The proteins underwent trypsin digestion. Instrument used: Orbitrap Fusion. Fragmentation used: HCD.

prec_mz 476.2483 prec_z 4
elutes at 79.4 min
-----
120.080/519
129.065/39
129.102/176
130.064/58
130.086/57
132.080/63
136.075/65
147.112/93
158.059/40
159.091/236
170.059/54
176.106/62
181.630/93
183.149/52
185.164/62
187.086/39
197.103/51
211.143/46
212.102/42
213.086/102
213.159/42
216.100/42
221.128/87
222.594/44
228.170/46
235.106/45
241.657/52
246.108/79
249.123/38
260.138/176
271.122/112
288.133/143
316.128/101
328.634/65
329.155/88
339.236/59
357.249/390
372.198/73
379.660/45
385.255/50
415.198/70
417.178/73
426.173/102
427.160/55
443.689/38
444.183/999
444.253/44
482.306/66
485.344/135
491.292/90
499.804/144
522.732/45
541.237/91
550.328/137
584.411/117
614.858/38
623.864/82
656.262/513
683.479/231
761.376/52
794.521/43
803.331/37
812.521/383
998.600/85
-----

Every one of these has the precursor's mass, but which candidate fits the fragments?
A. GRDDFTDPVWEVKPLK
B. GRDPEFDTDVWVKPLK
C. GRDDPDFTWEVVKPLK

C fits best. Counting the matched b and y ions gives 9 for A, 5 for B and 18 for C.

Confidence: very strong, 99%
Ion assignments:
imm. F: 120.080
y1-H2O: 129.102
y1-NH3: 130.086
y1: 147.112
imm. W: 159.091
internal PL-CO: 183.149
b2-NH3: 197.103
internal PL: 211.143
internal DP: 213.086
internal FT-CO: 221.128
b4++: 222.594
internal VK: 228.170
internal FT: 249.123
internal TW-CO: 260.138
b5++: 271.122
internal TW: 288.133
internal WE: 316.128
b6++: 328.634
b3: 329.155
y3-H2O: 339.236
y3: 357.249
internal WEV: 415.198
internal TWE: 417.178
b4-H2O: 426.173
b4-NH3: 427.160
b8-H2O++: 443.689
b4: 444.183
y4: 485.344
y8-NH3++: 491.292
y8++: 499.804
b5: 541.237
y9++: 550.328
y5: 584.411
y10-H2O++: 614.858
y10++: 623.864
b6: 656.262
y6: 683.479
b7: 803.331
y7: 812.521
y8: 998.600